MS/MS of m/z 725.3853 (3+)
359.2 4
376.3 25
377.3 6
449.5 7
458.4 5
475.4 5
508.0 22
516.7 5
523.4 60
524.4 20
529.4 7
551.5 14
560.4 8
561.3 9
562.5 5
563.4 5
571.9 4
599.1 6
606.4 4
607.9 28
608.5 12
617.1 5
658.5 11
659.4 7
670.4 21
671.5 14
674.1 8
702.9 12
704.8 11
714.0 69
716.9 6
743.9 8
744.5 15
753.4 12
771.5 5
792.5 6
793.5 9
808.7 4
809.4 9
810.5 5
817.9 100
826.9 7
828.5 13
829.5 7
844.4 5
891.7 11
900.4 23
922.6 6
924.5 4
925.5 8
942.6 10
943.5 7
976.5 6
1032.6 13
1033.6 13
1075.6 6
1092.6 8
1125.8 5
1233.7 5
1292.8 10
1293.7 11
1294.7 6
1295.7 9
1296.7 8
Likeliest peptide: (tmt)-DSEPSSTVSLNGTFFK(tmt)
Conf.: secure
Next best: none close
Modifications: a TMT 6/10/11-plex tag on the N-terminus and a TMT 6/10/11-plex tag on K16
Theoretical neutral mass: 2173.1309 Da
Mass error: +1.5 ppm
Intensity explained: 51%
Backbone bonds with an ion: 10 of 15
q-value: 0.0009
Taxon: Homo sapiens
Explained peaks: y1 = 376.3, y2 = 523.4, y3 = 670.4, y4 = 771.5, y5 = 828.5, y6 = 942.6, y8 2+ = 571.9, b3 = 561.3, b4 = 658.5, b8 = 1032.6, b9 2+ = 560.4, b11 2+ = 674.1, y6-NH3 = 925.5, b8-H2O 2+ = 508.0, b9-H2O 2+ = 551.5, b10-H2O 2+ = 607.9, b13-H2O 2+ = 743.9, b14-H2O 2+ or b14-NH3 2+ = 817.9, y1 M+1 = 377.3, y2 M+1 = 524.4, y5 M+1 = 829.5, y6 M+1 = 943.5

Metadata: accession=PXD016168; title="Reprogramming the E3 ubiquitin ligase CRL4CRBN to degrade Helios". Sample: Homo sapiens. Sample conditions: run type: fraction series; strain: Jurkat; material: cells; health: T-cell acute lymphoblastic leukemia cell line; time: 4 hours; tmt channels: vehicle (DMSO) x3, ALV1 1 µM, ALV2 1 µM; fraction: 24. The protease used was trypsin. Fragment spectra were generated by CID and measured on Orbitrap Fusion Lumos. Fragment masses are of low resolution, good to about 0.5 m/z.